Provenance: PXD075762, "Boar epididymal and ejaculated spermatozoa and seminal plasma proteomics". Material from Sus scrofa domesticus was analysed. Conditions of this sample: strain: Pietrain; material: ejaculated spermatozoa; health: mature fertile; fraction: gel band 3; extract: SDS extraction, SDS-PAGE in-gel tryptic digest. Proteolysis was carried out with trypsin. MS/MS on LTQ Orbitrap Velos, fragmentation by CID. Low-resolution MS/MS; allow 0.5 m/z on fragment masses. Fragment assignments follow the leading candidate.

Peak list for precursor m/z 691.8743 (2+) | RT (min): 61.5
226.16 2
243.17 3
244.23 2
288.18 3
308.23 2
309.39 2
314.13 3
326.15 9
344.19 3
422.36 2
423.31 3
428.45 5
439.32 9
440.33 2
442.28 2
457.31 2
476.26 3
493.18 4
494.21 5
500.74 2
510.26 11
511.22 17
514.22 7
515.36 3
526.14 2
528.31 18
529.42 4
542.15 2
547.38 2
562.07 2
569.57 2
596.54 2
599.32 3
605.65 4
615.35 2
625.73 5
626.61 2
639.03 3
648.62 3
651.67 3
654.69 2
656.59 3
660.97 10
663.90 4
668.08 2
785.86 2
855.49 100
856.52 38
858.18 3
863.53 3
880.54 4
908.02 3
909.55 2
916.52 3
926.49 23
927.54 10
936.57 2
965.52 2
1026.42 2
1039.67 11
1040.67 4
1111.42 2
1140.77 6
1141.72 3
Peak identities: 288.18 -> y(2) +LR, 514.22 -> y(4) +PE, 855.49 -> y(7) +PPF, 926.49 -> y(8) +A, 1039.67 -> y(9) +L, 1140.77 -> y(10) +T, 243.17 -> b(2) +NQ, 344.19 -> b(3) +T, 457.31 -> b(4) +L, 528.31 -> b(5) +A, 226.16 -> b(2)-NH3, 326.15 -> b(3)-H2O, 439.32 -> b(4)-H2O, 510.26 -> b(5)-H2O, 511.22 -> b(5)-NH3, 529.42 -> b(5) 13C, 856.52 -> y(7) 13C, 927.54 -> y(8) 13C, 1040.67 -> y(9) 13C, 1141.72 -> y(10) 13C
Match: NQTLAPPFPELR
Confidence: very high, 99%
Formula: C63H99N17O18
Theoretical neutral mass: 1381.7354 Da
Precursor mass error: -1.0 ppm
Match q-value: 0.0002
Residues whose order the peaks leave open: N1-Q2, P6-F8, P9-E10, L11-R12